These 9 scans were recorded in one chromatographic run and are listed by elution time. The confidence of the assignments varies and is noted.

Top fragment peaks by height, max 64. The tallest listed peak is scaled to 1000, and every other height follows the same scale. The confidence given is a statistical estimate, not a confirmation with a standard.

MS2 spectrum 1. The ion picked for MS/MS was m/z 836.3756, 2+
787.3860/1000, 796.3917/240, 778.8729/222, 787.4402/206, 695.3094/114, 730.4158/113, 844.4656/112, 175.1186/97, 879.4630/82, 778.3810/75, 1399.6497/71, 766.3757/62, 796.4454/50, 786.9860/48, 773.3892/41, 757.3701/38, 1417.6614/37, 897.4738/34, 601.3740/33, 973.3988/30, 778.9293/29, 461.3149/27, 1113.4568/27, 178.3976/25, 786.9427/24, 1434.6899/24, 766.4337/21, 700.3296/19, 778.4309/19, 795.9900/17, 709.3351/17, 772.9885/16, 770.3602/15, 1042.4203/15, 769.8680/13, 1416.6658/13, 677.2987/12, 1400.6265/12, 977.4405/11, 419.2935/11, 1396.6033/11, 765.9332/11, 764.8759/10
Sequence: [+304.2071]-RAS[+79.9663]YDYNQDR (prob. 0.99)
Fragment ions:
175.1186	y1+
695.3094	y5+
973.3988	y7+
461.3149	b1+
977.4405	b5+
677.2987	y5-H2O+
1042.4203	y8-H3PO4+
1113.4568	y9-H3PO4+
601.3740	b3-H3PO4+
879.4630	b5-H3PO4+
1399.6497	b9-H3PO4+
700.3296	b9-H3PO4++
787.3860	parent-H3PO4++

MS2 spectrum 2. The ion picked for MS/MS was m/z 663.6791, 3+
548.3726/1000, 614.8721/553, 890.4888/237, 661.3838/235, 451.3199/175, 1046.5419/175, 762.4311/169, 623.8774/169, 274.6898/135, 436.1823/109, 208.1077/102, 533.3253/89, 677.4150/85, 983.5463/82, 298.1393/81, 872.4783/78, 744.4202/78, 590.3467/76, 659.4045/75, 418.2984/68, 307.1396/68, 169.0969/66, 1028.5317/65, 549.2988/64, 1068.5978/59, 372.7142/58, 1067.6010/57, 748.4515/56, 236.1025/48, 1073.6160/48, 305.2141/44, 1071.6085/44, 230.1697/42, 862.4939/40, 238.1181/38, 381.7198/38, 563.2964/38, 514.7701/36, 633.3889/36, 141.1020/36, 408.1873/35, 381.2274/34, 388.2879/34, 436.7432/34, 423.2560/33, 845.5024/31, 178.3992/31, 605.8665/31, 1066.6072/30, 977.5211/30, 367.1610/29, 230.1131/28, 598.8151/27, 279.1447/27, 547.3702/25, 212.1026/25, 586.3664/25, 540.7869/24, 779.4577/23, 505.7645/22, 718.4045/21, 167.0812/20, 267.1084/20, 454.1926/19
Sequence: [+304.2071]-IDGATQSS[+79.9663]PAEPK[+304.2071] (prob. 0.98)
Fragment ions:
451.3199	y1+
548.3726	y2+
274.6898	y2++
677.4150	y3+
748.4515	y4+
845.5024	y5+
423.2560	y5++
418.2984	b1+
533.3253	b2+
590.3467	b3+
661.3838	b4+
762.4311	b5+
890.4888	b6+
977.5211	b7+
659.4045	y3-H2O+
744.4202	b5-H2O+
872.4783	b6-H2O+
1046.5419	b8-H3PO4+
633.3889	a4+
862.4939	a6+
141.1020	internal-PA-CO
169.0969	internal-PA
212.1026	internal-TQ-H2O
230.1131	internal-TQ
298.1393	internal-PAE
305.2141	intact tag

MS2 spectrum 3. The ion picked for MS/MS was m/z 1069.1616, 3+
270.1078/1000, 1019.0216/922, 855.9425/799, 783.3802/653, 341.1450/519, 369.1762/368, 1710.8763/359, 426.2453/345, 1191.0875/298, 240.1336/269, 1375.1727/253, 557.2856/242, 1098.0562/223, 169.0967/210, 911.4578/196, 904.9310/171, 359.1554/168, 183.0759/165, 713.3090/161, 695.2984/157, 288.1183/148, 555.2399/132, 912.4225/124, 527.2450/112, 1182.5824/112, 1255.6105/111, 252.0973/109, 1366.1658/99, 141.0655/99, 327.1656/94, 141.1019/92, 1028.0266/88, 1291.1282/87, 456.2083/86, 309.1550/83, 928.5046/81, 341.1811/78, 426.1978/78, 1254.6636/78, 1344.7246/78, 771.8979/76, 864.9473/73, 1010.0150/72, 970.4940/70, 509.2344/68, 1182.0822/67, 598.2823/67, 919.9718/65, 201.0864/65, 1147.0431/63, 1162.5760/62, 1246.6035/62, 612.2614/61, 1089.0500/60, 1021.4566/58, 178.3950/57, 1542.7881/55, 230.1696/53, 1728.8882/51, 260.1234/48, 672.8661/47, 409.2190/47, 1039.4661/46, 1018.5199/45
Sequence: [+42.0106]-SASAPAAEGEGTPTQPAS[+79.9663]EK[+304.2071]EPEMPGPR (prob. 0.99)
Fragment ions:
426.2453	y4+
557.2856	y5+
783.3802	y7+
912.4225	y8+
1344.7246	y9+
672.8661	y9++
904.9310	y13++
1147.0431	y18++
201.0864	b2+
288.1183	b3+
359.1554	b4+
456.2083	b5+
527.2450	b6+
598.2823	b7+
409.2190	y4-NH3+
1542.7881	y11-H3PO4+
771.8979	y11-H3PO4++
1710.8763	y13-H3PO4+
855.9425	y13-H3PO4++
919.9718	y14-H3PO4++
970.4940	y15-H3PO4++
1019.0216	y16-H3PO4++
1098.0562	y18-H3PO4++
1162.5760	y19-H3PO4++
1191.0875	y20-H3PO4++
1255.6105	y21-H3PO4++
1291.1282	y22-H3PO4++
1375.1727	y24-H3PO4++
183.0759	b2-H2O+
270.1078	b3-H2O+
341.1450	b4-H2O+
509.2344	b6-H2O+
260.1234	a3+
141.1019	internal-AP-CO
169.0967	internal-AP
240.1336	internal-APA
309.1550	internal-PTQ-H2O
327.1656	internal-PTQ
369.1762	internal-PAAE
426.1978	internal-PAAEG
555.2399	internal-PAAEGE

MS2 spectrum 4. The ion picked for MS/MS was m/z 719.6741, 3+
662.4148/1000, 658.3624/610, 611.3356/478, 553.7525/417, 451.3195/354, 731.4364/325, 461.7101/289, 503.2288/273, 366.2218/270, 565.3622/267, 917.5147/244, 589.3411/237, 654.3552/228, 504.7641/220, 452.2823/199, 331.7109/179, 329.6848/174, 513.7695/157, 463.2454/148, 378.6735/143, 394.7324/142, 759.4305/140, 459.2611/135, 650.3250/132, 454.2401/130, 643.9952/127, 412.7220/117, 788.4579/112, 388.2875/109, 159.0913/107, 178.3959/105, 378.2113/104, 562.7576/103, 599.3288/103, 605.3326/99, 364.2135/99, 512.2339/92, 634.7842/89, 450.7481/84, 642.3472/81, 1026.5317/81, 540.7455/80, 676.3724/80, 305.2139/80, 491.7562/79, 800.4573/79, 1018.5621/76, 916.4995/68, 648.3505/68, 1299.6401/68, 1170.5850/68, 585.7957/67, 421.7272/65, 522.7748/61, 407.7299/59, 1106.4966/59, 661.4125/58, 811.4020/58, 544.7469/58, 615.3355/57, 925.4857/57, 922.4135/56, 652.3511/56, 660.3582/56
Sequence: [+304.2071]-FHS[+79.9663]PSTTWS[+79.9663]PNK[+304.2071] (prob. 0.99)
Fragment ions:
451.3195	y1+
565.3622	y2+
662.4148	y3+
331.7109	y3++
452.2823	b1+
589.3411	b2+
378.6735	b3++
731.4364	y4-H3PO4+
811.4020	y4-H2O+
366.2218	y4-H3PO4++
917.5147	y5-H3PO4+
459.2611	y5-H3PO4++
1018.5621	y6-H3PO4+
652.3511	y9-H3PO4++
658.3624	b3-H3PO4+
329.6848	b3-H3PO4++
378.2113	b4-H3PO4++
922.4135	b5-H2O+
421.7272	b5-H3PO4++
461.7101	b5-H2O++
512.2339	b6-H2O++
522.7748	b7-H3PO4++
562.7576	b7-H2O++
159.0913	imm W
305.2139	intact tag

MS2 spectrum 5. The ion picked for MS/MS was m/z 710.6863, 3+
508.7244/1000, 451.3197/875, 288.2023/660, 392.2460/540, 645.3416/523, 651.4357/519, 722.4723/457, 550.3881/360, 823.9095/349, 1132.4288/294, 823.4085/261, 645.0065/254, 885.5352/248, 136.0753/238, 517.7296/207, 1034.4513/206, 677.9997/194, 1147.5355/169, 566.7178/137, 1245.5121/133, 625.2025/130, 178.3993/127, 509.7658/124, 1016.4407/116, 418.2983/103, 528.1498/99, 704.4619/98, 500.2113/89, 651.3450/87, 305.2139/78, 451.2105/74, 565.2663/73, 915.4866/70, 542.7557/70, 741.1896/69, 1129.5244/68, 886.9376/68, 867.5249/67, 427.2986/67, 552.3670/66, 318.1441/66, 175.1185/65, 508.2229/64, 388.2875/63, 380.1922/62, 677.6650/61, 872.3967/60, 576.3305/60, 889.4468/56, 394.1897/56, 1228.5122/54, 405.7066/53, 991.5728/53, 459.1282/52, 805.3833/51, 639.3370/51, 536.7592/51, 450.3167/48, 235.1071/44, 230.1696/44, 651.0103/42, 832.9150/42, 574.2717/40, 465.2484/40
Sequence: [+304.2071]-SPSS[+79.9663]C[+57.0215]NDLYATVK[+304.2071] (prob. 0.95)
Fragment ions:
451.3197	y1+
550.3881	y2+
651.4357	y3+
722.4723	y4+
885.5352	y5+
392.2460	b1+
576.3305	b3+
1132.4288	b7+
1245.5121	b8+
704.4619	y4-H2O+
867.5249	y5-H2O+
805.3833	b5-H3PO4+
1034.4513	b7-H3PO4+
1147.5355	b8-H3PO4+
235.1071	internal-YA
741.1896	internal-PSS[+79.9663]C[+57.0215]ND
136.0753	imm Y
305.2139	intact tag

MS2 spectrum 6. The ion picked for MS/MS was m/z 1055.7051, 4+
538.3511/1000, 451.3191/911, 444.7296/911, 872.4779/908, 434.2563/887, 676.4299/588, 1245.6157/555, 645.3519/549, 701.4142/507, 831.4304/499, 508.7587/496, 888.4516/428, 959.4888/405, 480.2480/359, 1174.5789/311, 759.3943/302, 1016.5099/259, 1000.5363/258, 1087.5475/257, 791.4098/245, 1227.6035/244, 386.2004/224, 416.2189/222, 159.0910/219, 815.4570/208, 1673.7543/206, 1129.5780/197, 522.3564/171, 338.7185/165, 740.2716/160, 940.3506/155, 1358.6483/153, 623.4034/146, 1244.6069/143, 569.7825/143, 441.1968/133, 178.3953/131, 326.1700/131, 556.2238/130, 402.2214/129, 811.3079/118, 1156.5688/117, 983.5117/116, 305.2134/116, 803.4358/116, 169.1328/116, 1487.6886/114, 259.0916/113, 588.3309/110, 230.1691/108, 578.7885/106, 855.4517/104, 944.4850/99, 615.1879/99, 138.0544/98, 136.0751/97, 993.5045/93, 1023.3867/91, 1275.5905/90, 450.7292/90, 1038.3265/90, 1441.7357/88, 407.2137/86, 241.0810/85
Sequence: [+304.2071]-EPGGWGAGASAPVEDDS[+79.9663]DAETYGEENDEQGNYSK[+304.2071] (prob. 0.75) / [+304.2071]-EPGGWGAGASAPVEDDSDAET[+79.9663]YGEENDEQGNYSK[+304.2071] (prob. 0.25)
Fragment ions, taking the likeliest candidate:
451.3191	y1+
538.3511	y2+
701.4142	y3+
815.4570	y4+
872.4779	y5+
1000.5363	y6+
1129.5780	y7+
1244.6069	y8+
1358.6483	y9+
1487.6886	y10+
1673.7543	y12+
434.2563	b1+
588.3309	b3+
645.3519	b4+
831.4304	b5+
888.4516	b6+
959.4888	b7+
1016.5099	b8+
1087.5475	b9+
1174.5789	b10+
1245.6157	b11+
1441.7357	b13+
855.4517	y5-NH3+
983.5117	y6-NH3+
1156.5688	b10-H2O+
1227.6035	b11-H2O+
803.4358	a5+
241.0810	internal-EE-H2O
259.0916	internal-EE
326.1700	internal-PVE
441.1968	internal-PVED
556.2238	internal-PVEDD
136.0751	imm Y
159.0910	imm W
305.2134	intact tag

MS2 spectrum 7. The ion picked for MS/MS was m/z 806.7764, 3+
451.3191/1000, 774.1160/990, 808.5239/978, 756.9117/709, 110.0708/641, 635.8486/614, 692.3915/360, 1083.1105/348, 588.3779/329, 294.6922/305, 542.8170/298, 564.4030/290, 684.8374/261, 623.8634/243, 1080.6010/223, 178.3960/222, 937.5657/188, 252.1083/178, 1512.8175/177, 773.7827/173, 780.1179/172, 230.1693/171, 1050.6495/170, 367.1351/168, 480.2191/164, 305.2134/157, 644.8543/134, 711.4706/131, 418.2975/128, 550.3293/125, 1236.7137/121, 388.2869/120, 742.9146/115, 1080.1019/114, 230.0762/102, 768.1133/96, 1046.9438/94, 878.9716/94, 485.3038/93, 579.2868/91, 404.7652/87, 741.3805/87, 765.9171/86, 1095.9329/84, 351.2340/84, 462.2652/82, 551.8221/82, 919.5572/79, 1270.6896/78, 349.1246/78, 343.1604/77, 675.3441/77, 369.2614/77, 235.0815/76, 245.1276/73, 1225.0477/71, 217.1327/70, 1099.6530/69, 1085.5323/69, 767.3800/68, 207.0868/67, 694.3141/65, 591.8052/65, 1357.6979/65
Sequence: [+304.2071]-K[+304.2071]YS[+79.9663]DADIEPFLK[+304.2071] (prob. 0.99)
Fragment ions:
451.3191	y1+
564.4030	y2+
711.4706	y3+
808.5239	y4+
404.7652	y4++
937.5657	y5+
1050.6495	y6+
1236.7137	y8+
369.2614	b1++
591.8052	b4++
684.8374	b6++
741.3805	b7++
919.5572	y5-H2O+
485.3038	b3-H3PO4++
542.8170	b4-H3PO4++
1270.6896	b6-H3PO4+
635.8486	b6-H3PO4++
692.3915	b7-H3PO4++
1512.8175	b8-H3PO4+
756.9117	b8-H3PO4++
878.9716	b10-H3PO4++
774.1160	parent-H3PO4+++
217.1327	internal-PF-CO
245.1276	internal-PF
305.2134	intact tag

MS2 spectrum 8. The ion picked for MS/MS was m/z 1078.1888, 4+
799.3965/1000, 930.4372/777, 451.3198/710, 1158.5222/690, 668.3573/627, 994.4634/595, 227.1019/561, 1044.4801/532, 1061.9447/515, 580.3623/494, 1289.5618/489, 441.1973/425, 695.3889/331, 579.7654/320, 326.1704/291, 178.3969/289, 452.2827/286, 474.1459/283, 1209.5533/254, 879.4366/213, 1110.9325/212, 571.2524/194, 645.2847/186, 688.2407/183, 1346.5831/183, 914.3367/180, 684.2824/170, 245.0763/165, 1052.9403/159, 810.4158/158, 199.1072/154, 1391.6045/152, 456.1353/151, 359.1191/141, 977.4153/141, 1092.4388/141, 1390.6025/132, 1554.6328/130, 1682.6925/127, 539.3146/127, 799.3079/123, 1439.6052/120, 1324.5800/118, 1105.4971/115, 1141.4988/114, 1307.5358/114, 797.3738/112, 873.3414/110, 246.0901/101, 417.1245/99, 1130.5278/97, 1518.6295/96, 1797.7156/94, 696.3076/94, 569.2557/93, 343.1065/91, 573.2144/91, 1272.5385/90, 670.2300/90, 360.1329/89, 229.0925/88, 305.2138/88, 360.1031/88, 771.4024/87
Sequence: [+304.2071]-FSEMMNNMGGDEDVDLPEVDGADDDSQDS[+79.9663]DDEK[+304.2071] (prob. 0.99)
Fragment ions:
451.3198	y1+
580.3623	y2+
695.3889	y3+
810.4158	y4+
977.4153	y5+
1092.4388	y6+
1307.5358	y8+
1110.9325	y17++
452.2827	b1+
539.3146	b2+
668.3573	b3+
799.3965	b4+
930.4372	b5+
1044.4801	b6+
1158.5222	b7+
1289.5618	b8+
1346.5831	b9+
1518.6295	b11+
879.4366	y5-H3PO4+
994.4634	y6-H3PO4+
1209.5533	y8-H3PO4+
1324.5800	y9-H3PO4+
1439.6052	y10-H3PO4+
1554.6328	y11-H3PO4+
1682.6925	y13-H3PO4+
1797.7156	y14-H3PO4+
1061.9447	y17-H3PO4++
1141.4988	b7-NH3+
1272.5385	b8-NH3+
771.4024	a4+
1130.5278	a7+
199.1072	internal-PE-CO
227.1019	internal-PE
229.0925	internal-NN
245.0763	internal-DE
246.0901	internal-MN
326.1704	internal-DLP
359.1191	internal-GGDE
360.1031	internal-DED
360.1329	internal-MNN
417.1245	internal-GDED
441.1973	internal-PEVD
569.2557	internal-PEVDGA
305.2138	intact tag

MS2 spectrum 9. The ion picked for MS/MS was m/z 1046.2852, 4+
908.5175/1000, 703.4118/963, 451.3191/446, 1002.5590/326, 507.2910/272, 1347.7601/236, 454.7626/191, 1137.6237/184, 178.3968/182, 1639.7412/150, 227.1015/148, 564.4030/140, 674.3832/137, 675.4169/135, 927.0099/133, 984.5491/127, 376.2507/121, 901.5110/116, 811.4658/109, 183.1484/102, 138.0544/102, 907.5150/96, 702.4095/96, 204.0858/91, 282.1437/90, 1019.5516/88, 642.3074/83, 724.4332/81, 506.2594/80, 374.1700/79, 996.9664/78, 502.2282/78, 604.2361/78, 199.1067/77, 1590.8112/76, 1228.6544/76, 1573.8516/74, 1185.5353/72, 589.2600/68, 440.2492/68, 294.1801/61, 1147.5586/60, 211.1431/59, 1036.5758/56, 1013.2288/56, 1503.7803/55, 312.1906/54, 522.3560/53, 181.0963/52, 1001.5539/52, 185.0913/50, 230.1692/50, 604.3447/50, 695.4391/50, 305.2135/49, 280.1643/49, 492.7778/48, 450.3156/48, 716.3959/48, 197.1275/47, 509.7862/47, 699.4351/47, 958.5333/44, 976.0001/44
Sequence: [+304.2071]-AMPVPTTPEFQSPVTTDQPIS[+79.9663]PEPITQPSC[+57.0215]IK[+304.2071] (prob. 0.98)
Fragment ions:
451.3191	y1+
564.4030	y2+
724.4332	y3+
811.4658	y4+
908.5175	y5+
454.7626	y5++
1036.5758	y6+
1137.6237	y7+
1347.7601	y9+
674.3832	y9++
1573.8516	y11+
976.0001	y14++
376.2507	b1+
507.2910	b2+
604.3447	b3+
703.4118	b4+
901.5110	b6+
1002.5590	b7+
1228.6544	b9+
1503.7803	b11+
1590.8112	b12+
1019.5516	y6-NH3+
509.7862	y6-H2O++
927.0099	y14-H3PO4++
984.5491	b7-H2O+
675.4169	a4+
181.0963	internal-PT-H2O
183.1484	internal-PI-CO
185.0913	internal-SP
197.1275	internal-PV
199.1067	internal-PT
211.1431	internal-PI
227.1015	internal-PE
294.1801	internal-PVP
312.1906	internal-PIT
374.1700	internal-PEF
440.2492	internal-PITQ
502.2282	internal-PEFQ
589.2600	internal-PEFQS
604.2361	internal-PIS[+79.9663]PE
642.3074	internal-PVTTDQ
305.2135	intact tag

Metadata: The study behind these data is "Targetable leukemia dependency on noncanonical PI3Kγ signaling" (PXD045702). Taxon: Homo sapiens. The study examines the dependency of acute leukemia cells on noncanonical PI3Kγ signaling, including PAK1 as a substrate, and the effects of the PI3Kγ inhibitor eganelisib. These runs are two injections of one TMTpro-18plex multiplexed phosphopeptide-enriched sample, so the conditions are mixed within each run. Experimental condition: extract: phosphopeptide enrichment (Fe-NTA). The protein sample was treated with trypsin for digestion. Instrument: Orbitrap Fusion Lumos (fragmentation by HCD).